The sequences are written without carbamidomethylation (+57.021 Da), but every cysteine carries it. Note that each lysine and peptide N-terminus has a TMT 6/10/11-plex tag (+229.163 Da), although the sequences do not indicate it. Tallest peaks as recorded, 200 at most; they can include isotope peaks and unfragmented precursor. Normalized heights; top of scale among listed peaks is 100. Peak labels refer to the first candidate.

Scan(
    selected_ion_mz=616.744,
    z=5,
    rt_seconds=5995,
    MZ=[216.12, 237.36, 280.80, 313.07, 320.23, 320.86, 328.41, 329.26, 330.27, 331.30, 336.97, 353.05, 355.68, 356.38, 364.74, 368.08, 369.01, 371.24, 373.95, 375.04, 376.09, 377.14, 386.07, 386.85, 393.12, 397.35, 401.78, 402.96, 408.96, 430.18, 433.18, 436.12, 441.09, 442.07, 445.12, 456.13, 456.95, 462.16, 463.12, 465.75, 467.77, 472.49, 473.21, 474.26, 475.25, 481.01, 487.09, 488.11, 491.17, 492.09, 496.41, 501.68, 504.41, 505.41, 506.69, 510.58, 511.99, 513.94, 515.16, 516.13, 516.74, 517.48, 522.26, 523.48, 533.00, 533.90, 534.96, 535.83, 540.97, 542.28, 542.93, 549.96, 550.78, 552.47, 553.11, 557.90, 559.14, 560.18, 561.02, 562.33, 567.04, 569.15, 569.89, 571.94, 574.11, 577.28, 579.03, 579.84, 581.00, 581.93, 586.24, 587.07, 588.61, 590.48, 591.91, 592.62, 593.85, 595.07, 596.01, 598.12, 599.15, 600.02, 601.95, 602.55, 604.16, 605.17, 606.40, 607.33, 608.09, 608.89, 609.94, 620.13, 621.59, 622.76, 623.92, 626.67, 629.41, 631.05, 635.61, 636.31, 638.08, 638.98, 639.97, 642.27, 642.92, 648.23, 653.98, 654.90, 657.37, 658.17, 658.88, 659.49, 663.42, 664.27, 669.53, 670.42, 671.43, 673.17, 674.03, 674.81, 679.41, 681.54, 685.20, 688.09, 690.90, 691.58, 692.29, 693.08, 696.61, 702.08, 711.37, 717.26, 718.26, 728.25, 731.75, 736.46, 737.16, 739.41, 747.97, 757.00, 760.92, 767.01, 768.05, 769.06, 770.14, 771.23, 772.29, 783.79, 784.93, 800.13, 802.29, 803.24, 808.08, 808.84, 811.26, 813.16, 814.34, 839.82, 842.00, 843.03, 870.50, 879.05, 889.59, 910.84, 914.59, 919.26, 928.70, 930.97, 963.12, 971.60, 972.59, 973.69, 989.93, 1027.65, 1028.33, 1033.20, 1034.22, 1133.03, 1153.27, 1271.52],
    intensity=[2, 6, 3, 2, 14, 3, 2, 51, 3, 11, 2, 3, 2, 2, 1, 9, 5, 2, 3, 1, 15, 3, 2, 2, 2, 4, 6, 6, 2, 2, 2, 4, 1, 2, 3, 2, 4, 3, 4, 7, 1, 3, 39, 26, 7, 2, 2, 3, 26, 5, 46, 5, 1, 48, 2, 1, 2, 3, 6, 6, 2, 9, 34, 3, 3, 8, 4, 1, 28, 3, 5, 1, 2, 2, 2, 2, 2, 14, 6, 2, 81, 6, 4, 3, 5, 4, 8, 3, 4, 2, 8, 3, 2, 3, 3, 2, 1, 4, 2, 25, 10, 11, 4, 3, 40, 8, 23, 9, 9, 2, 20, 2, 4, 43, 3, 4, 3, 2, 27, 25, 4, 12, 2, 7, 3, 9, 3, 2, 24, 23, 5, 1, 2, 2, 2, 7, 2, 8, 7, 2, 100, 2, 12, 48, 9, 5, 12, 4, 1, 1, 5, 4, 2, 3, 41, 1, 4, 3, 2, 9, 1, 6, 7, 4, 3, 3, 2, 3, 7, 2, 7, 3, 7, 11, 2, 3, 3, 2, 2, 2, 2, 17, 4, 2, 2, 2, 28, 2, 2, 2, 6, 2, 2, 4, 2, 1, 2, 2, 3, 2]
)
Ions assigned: 329.26 -> b1+ or y4++; 376.09 -> y1+; 377.14 -> y1+ M+1; 505.41 -> y8++; 522.26 -> b8++; 560.18 -> y3+; 561.02 -> y3+ M+1; 657.37 -> y4+; 673.17 -> b5+; 757.00 -> b12++; 802.29 -> b6+; 803.24 -> b6+ M+1; 879.05 -> b14++; 928.70 -> b15++
Peptide candidates: {"VASSVEQLNIIEDEVSQPLAAPPSK": 0.99}
Calculated monoisotopic mass: 3078.6854 Da
Taxon: Mus musculus
Precursor neutral mass: 3078.684 Da
Stretches of unproven order: V1-V5, Q7-L8, N9-E12, D13-E14, S16-Q17, P18-A21, P23-S24

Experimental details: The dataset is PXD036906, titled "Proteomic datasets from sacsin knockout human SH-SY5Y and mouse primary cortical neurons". The analysed material came from Mus musculus. Proteolytic enzyme: trypsin. Precursors were fragmented using CID. Fragment m/z values are accurate only to about 0.5.